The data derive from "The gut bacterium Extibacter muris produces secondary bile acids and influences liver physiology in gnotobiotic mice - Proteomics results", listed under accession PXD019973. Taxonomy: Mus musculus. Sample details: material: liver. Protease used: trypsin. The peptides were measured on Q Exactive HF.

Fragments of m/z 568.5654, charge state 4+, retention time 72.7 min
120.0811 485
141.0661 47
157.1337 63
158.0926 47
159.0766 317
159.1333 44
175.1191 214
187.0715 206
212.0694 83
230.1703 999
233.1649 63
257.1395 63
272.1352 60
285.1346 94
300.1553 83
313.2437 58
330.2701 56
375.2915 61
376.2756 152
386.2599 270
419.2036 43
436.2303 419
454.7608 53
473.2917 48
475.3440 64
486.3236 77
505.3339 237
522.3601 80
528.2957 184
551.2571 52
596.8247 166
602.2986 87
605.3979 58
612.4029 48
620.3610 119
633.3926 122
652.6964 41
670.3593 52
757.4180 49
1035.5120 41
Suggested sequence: DAIFK(tmt)QFHFK(tmt)DFNR
Match confidence: 99%
Modifications: a TMT 6/10/11-plex tag on K5 and a TMT 6/10/11-plex tag on K10; Matched intensity: 76%; Measured neutral mass: 2270.232 Da; Order not fixed by the main ion series: D1-A2, F4-Q6, F12-N13
Annotated peaks: 230.1703 tag ion | 120.0811 immonium F | 436.2303 y3 | 159.0766 a2 | 505.3339 internal-FK(tmt) | 175.1191 y1 | 187.0715 b2 | 528.2957 y6 2+ | 596.8247 y7 2+ | 633.3926 internal-FK(tmt)Q | 620.3610 internal-FK(tmt)D | 285.1346 internal-FH | 300.1553 b3 | 486.3236 internal-K(tmt)Q | 257.1395 internal-FH-CO | 272.1352 y2-NH3 | 454.7608 y5 2+ | 551.2571 y4 | 670.3593 y8 2+ | 757.4180 internal-HFK(tmt)D | 473.2917 internal-K(tmt)D | 158.0926 y1-NH3 | 419.2036 y3-NH3